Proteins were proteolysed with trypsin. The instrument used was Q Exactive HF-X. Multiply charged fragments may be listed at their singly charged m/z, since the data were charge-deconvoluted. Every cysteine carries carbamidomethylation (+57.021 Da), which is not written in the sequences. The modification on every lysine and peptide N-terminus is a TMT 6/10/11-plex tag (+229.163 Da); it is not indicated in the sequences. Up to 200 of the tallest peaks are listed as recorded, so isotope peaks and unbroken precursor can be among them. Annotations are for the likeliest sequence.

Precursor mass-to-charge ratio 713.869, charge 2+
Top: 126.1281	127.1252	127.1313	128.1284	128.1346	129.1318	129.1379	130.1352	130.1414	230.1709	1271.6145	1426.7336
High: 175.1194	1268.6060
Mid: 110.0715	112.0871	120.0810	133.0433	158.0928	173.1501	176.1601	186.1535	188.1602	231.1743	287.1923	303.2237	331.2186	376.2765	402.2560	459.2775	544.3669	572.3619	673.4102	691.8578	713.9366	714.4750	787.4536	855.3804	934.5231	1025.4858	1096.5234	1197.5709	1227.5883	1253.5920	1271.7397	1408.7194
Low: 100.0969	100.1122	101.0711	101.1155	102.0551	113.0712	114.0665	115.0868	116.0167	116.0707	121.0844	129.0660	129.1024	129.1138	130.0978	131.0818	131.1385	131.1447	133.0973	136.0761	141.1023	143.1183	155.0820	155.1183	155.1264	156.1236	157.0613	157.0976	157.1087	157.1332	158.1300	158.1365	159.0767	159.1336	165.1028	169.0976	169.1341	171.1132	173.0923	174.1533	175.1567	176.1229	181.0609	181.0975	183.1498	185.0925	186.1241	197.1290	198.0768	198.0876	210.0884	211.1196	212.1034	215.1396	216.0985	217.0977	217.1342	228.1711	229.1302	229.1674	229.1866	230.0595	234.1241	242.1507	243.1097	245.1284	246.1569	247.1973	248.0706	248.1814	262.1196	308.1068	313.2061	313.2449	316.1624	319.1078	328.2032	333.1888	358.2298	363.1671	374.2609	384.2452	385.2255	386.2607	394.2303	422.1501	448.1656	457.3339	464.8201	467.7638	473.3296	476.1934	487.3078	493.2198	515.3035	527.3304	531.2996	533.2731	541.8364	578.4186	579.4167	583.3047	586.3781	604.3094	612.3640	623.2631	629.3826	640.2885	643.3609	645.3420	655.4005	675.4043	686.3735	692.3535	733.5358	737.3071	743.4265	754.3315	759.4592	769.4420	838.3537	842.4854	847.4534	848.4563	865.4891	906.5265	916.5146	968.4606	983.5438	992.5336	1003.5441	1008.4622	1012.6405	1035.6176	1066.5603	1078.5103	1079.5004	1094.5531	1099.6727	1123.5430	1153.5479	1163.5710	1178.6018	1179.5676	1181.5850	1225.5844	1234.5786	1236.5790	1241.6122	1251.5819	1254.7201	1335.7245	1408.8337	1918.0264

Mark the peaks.
112.0871 (imm R-17), 120.0810 (imm F), 121.0844 (imm F iso1), 126.1281 (reporter), 127.1252 (reporter), 127.1313 (reporter), 128.1284 (reporter), 128.1346 (reporter), 129.1138 (imm R), 129.1318 (reporter), 129.1379 (reporter), 130.1352 (reporter), 130.1414 (reporter), 131.1385 (reporter), 131.1447 (reporter), 133.0433 (imm C(cam)), 157.1087 (y1-18), 158.0928 (y1-17), 175.1194 (y1), 176.1229 (y1 iso1), 229.1302 (y2-17), 230.1709 (tag ion), 231.1743 (tag ion iso1), 242.1507 (internal AGI), 246.1569 (y2), 303.2237 (a1), 316.1624 (y3-17), 319.1078 (internal CSA), 331.2186 (b1), 333.1888 (y3), 363.1671 (internal TNF), 374.2609 (a2), 384.2452 (b2-18), 402.2560 (b2), 422.1501 (internal NFC), 459.2775 (b3), 476.1934 (y4-17), 493.2198 (y4), 544.3669 (a4), 572.3619 (b4), 623.2631 (y5-17), 640.2885 (y5), 655.4005 (b5-18), 673.4102 (b5), 737.3071 (y6-17), 754.3315 (y6), 759.4592 (a6), 769.4420 (b6-18), 787.4536 (b6), 838.3537 (y7-17), 855.3804 (y7), 906.5265 (a7), 916.5146 (b7-18), 934.5231 (b7), 968.4606 (y8), 1008.4622 (y9-17), 1025.4858 (y9), 1066.5603 (a8), 1078.5103 (y10-18), 1079.5004 (y10-17), 1094.5531 (b8), 1096.5234 (y10), 1163.5710 (b9-18), 1181.5850 (b9), 1426.7336 (precursor)

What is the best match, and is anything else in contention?
TAGITNFCSAR (firm, 99%)

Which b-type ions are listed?
b1, b2, b3, b4, b5, b6, b7, b8 and b9.

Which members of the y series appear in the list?
y1, y2, y3, y4, y5, y6, y7, y8, y9 and y10.

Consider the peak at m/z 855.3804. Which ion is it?
For m/z 855.3804, the assignment is y7: the last 7 residues (TNFCSAR), charge 1+.